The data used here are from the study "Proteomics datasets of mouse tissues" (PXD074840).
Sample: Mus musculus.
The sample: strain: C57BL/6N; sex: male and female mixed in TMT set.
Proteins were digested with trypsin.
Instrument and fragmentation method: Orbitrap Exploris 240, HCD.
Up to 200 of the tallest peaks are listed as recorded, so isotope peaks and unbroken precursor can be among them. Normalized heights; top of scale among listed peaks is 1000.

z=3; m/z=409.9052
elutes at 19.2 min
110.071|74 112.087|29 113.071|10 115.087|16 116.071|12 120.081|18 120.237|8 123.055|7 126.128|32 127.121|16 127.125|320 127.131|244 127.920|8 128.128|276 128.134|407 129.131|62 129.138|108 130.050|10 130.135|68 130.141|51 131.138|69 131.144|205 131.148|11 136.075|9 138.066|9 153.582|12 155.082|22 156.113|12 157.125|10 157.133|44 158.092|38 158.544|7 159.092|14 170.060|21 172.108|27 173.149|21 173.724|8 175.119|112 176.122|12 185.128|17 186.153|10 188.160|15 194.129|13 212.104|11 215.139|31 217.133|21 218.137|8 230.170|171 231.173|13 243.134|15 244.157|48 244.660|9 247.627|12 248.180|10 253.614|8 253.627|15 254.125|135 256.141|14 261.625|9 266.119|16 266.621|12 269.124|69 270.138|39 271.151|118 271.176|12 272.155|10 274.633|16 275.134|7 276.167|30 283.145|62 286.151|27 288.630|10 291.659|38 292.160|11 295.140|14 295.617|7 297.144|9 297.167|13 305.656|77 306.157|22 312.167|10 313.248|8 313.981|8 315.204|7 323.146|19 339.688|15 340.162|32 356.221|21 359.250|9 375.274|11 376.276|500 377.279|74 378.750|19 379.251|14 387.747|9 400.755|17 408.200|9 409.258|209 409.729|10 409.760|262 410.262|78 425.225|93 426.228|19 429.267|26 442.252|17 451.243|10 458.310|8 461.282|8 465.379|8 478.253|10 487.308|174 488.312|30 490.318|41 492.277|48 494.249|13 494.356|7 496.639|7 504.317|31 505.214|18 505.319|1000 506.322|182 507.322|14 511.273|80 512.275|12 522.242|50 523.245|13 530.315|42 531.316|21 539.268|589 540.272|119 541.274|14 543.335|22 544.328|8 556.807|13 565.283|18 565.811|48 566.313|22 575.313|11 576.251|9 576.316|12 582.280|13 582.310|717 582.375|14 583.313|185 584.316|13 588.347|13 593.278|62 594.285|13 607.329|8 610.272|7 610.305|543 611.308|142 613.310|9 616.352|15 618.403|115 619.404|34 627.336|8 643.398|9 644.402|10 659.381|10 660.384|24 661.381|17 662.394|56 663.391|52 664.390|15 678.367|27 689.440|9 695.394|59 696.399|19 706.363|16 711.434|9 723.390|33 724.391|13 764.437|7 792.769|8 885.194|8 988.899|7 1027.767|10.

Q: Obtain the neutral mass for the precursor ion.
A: Mass (neutral) 1226.694 Da, computed as (m/z − 1.00728) × 3.

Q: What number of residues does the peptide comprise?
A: A total of 9 residues.

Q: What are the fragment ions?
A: 376.276 y1, 505.319 y2, 618.403 y3, 689.440 y4, 271.151 b2, 425.225 b4, 539.268 b5, 270.138 b5++, 610.305 b6, 305.656 b6++, 723.390 b7, 359.250 y1-NH3, 487.308 y2-H2O, 244.157 y2-H2O++, 254.125 b2-NH3, 408.200 b4-NH3, 522.242 b5-NH3, 261.625 b5-NH3++, 593.278 b6-NH3, 297.144 b6-NH3++, 706.363 b7-NH3, 511.273 a5, 582.310 a6, 695.394 a7, 155.082 int(PG), 157.133 int(AL-CO), 185.128 int(AL), 215.139 int(LE-CO), 243.134 int(LE), 269.124 int(PGN), 340.162 int(PGNA), 112.087 imm(R-NH3), 230.170 intact tag, 126.128 reporter, 127.121 reporter, 127.125 reporter, 127.131 reporter, 128.128 reporter, 128.134 reporter, 129.131 reporter, 129.138 reporter, 130.135 reporter, 130.141 reporter, 131.138 reporter, 131.144 reporter, 131.148 reporter, 231.173 intact tag M+1, 244.660 y2-H2O++ M+1, 272.155 b2 M+1, 306.157 b6++ M+1, 377.279 y1 M+1, 426.228 b4 M+1, 488.312 y2-H2O M+1, 506.322 y2 M+1, 507.322 y2 M+2, 512.275 a5 M+1, 523.245 b5-NH3 M+1, 540.272 b5 M+1, 541.274 b5 M+2, 583.313 a6 M+1, 584.316 a6 M+2, 594.285 b6-NH3 M+1, 611.308 b6 M+1, 619.404 y3 M+1, 696.399 a7 M+1, 724.391 b7 M+1

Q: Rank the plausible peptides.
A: NRPGNALEK[TMT6plex] (high, 99%)

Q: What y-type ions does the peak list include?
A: y1, y2, y3 and y4.

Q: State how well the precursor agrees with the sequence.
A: The computed m/z is 409.9051; the error is therefore +0.3 ppm.

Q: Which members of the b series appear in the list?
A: b2, b4, b5, b6 and b7.